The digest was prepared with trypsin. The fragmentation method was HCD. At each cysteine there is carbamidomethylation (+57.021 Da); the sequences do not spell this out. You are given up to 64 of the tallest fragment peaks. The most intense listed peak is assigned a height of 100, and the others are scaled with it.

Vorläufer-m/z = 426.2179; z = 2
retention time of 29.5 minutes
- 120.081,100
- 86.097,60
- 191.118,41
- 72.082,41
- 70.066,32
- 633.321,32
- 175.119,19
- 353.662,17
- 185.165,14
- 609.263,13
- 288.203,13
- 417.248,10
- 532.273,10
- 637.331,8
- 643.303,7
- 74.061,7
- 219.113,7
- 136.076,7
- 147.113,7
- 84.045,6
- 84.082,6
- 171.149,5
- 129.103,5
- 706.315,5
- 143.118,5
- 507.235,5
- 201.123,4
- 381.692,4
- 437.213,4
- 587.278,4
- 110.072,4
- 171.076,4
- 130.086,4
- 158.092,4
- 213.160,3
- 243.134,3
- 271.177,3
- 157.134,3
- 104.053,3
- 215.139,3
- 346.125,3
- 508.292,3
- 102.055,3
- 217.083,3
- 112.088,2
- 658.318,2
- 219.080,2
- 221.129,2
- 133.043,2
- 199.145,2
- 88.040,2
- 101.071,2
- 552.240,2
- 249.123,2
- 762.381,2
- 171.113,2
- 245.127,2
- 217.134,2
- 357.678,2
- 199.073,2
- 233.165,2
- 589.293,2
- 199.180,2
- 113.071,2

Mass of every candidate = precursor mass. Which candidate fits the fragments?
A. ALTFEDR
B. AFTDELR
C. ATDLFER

Best fit: B

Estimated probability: 99%
Matched peaks: 120.08 imm(F), 86.10 imm(L/I), 191.12 a2, 633.32 y5, 175.12 y1, 288.20 y2, 417.25 y3, 532.27 y4, 74.06 imm(T), 219.11 b2, 84.05 imm(E-H2O), 381.69 y6-H2O^2, 158.09 y1-NH3, 243.13 internal EL, 271.18 y2-NH3, 215.14 internal EL-CO, 346.13 internal TDE, 102.06 imm(E), 217.08 internal TD, 112.09 imm(R-NH3), 221.13 internal FT-CO, 88.04 imm(D), 249.12 internal FT, 762.38 y6-H2O, 199.07 internal TD-H2O
Likely also present: FPGDFDR [z=2] - 245.13 b2, 437.21 y3, 552.24 y4, 609.26 y5, 706.32 y6